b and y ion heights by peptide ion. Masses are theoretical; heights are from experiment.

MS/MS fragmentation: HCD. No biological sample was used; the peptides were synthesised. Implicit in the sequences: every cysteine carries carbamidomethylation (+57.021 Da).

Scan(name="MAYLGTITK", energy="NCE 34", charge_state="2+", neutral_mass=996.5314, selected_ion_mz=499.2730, peaks={147.113: (0.25, "y1"), 203.085: (0.68, "b2"), 248.160: (0.48, "y2"), 361.245: (0.21, "y3"), 366.148: (0.32, "b3"), 398.234: (0.03, "y7++"), 462.292: (0.12, "y4"), 519.314: (1.00, "y5"), 632.398: (0.71, "y6"), 795.461: (0.98, "y7"), 866.498: (0.66, "y8")})

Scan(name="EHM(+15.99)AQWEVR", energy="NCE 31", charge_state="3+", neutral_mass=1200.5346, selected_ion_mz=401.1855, peaks={175.119: (0.53, "y1"), 267.109: (0.25, "b2"), 274.187: (1.00, "y2"), 403.230: (0.79, "y3"), 414.144: (0.25, "b3"), 485.181: (0.15, "b4"), 589.309: (0.58, "y4"), 613.240: (0.05, "b5")})

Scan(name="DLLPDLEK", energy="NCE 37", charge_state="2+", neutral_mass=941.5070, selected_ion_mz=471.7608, peaks={147.113: (0.22, "y1"), 229.118: (0.62, "b2"), 276.155: (0.17, "y2"), 301.163: (0.10, "y5++"), 389.239: (0.32, "y3"), 439.255: (0.05, "b4"), 504.266: (0.19, "y4"), 601.319: (1.00, "y5"), 714.403: (0.34, "y6"), 827.487: (0.01, "y7")})

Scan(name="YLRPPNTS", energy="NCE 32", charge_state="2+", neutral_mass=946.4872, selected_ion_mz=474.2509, peaks={106.050: (0.17, "y1"), 207.098: (0.29, "y2"), 265.658: (0.09, "b4++"), 277.155: (0.13, "b2"), 371.206: (0.07, "b6++"), 418.193: (0.07, "y4"), 421.730: (0.04, "b7++"), 433.256: (0.59, "b3"), 515.246: (0.35, "y5"), 530.309: (0.10, "b4"), 671.347: (0.78, "y6"), 741.404: (1.00, "b6"), 784.431: (0.37, "y7"), 842.452: (0.06, "b7")})